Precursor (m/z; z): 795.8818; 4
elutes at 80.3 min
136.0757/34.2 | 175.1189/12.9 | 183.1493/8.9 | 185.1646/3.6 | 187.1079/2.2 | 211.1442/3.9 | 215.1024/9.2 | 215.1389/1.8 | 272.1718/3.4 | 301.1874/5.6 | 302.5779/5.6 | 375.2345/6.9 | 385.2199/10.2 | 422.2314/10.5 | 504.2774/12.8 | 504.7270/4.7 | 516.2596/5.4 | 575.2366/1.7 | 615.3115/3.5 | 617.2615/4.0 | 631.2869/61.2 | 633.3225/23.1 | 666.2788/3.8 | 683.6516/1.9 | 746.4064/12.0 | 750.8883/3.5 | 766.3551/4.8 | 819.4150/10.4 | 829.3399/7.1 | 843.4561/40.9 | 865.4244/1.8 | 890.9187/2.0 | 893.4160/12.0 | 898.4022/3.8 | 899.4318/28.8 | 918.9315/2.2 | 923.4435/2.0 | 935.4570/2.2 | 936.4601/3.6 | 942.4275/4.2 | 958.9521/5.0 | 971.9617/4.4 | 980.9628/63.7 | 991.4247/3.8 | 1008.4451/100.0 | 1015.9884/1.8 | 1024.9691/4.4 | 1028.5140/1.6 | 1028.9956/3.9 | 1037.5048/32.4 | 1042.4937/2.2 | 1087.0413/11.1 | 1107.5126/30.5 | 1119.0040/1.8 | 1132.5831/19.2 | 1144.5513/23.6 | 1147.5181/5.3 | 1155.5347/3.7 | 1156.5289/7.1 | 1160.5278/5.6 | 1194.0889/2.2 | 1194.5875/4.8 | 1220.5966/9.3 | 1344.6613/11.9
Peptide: RLDMDYVDVIYC(+57.02)HRPDTSTPIEETVR
How sure: confident
Molecular formula: C136H214N38O46S2; Monoisotopic mass: 3179.5016 Da; Share of listed intensity explained: 89%; Taxon: Cajanus cajan; Neutral mass: 3179.498 Da
Explained peaks: Y immonium (136.08), y1 (175.12), int(PI-CO) (183.15), int(VD-CO) (187.11), int(PI) (211.14), int(VD) (215.10), y3 (375.23), b3 (385.22), y7++ (422.23), y4 (504.28), b8++ (504.73), b4 (516.26), y5-H2O (615.31), int(YC(+57.02)HR) (617.26), b5 (631.29), y5 (633.32), b16+++ (683.65), y6 (746.41), y13++ (750.89), y14++ (819.42), y7 (843.46), a7 (865.42), y15-NH3++ (890.92), b7 (893.42), y15++ (899.43), b14++ (918.93), y16-H2O++ (971.96), y16++ (980.96), b8-NH3 (991.42), b8 (1008.45), b16++ (1024.97), y17-NH3++ (1029.00), y17++ (1037.50), y18++ (1087.04), b9 (1107.51), b18++ (1119.00), y10 (1132.58), y19++ (1144.55), b19-H2O++ (1160.53), y20++ (1194.09), y20++ 13C (1194.59), b10 (1220.60), y12 (1344.66)

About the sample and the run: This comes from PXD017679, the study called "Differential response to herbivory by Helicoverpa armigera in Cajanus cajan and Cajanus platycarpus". The sample was obtained from Cajanus cajan. Recorded for this sample: material: leaf. Protein digestion was performed with trypsin. Instrument | Q Exactive HF.